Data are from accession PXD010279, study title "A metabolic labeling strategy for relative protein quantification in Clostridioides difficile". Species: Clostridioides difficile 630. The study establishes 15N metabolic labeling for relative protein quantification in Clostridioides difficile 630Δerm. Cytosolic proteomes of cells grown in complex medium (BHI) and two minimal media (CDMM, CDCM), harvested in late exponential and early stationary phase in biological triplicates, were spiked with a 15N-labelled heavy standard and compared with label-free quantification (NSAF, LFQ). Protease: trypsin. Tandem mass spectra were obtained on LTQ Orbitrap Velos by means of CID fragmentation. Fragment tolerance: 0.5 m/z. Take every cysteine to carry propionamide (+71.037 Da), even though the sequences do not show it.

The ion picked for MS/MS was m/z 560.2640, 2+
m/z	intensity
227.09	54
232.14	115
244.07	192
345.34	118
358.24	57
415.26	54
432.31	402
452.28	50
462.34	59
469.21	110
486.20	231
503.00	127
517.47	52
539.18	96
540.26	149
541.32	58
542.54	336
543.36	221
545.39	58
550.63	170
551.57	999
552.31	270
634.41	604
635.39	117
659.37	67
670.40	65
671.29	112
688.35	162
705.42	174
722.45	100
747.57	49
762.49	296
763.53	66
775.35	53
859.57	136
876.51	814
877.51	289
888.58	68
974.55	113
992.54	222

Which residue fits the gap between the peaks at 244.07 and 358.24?
The observed gap, 114.17, agrees with the residue mass of asparagine (N), 114.04.

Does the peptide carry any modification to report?
No modification to report.

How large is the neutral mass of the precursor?
The expression (m/z − 1.00728) × 2 evaluates to 1118.513 Da.

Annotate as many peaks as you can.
{"232.14": "y2", "345.34": "y3", "432.31": "y4", "634.41": "y6", "705.42": "y7", "762.49": "y8", "876.51": "y9", "503.00": "y10++", "244.07": "b2", "358.24": "b3", "486.20": "b5", "688.35": "b7", "775.35": "b8", "888.58": "b9", "545.39": "y5-H2O", "227.09": "b2-NH3", "469.21": "b5-NH3", "539.18": "b6-H2O", "540.26": "b6-NH3", "670.40": "b7-H2O", "671.29": "b7-NH3", "551.57": "precursor-H2O++", "541.32": "b6-NH3 M+1", "635.39": "y6 M+1", "763.53": "y8 M+1", "877.51": "y9 M+1"}

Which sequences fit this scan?
DQNGAAMSLGR
Estimated confidence: near certain